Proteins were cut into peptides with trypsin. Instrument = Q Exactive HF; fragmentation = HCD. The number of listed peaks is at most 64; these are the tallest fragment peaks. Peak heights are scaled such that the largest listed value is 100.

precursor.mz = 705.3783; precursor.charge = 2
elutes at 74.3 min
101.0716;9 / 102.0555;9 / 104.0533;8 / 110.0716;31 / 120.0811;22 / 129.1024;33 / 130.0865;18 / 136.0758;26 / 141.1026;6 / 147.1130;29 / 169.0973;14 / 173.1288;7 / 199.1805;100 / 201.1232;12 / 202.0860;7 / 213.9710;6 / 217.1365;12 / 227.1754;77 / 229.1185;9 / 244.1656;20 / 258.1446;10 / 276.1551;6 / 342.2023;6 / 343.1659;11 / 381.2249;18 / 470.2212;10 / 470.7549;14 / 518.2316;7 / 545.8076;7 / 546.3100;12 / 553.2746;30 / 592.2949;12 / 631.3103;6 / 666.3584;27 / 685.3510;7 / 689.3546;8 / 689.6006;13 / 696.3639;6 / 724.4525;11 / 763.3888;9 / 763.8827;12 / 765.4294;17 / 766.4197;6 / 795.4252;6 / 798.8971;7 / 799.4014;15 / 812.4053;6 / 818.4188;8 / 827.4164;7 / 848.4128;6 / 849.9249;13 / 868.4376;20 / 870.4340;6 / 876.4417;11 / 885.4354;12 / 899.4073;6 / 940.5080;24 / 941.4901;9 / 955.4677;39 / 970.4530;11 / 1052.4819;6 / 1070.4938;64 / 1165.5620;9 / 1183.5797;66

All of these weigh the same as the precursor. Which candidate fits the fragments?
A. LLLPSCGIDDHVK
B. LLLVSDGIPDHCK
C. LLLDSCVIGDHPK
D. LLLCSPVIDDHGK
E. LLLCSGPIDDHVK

It's C: LLLDSCVIGDHPK.

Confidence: 99%
Fragment annotation: 199.18: a2; 227.18: b2; 1183.58: y11; 1070.49: y10; 955.47: y9; 129.10: y1-H2O; 110.07: H immonium; 553.27: y5; 147.11: y1; 666.36: y6; 868.44: y8; 244.17: y2; 130.09: y1-NH3; 381.22: y3; 765.43: y7; 201.12: internal-LD-CO; 592.29: y11^2; 229.12: internal-LD; 1165.56: y11-H2O; 1052.48: y10-H2O; 342.20: internal-LLD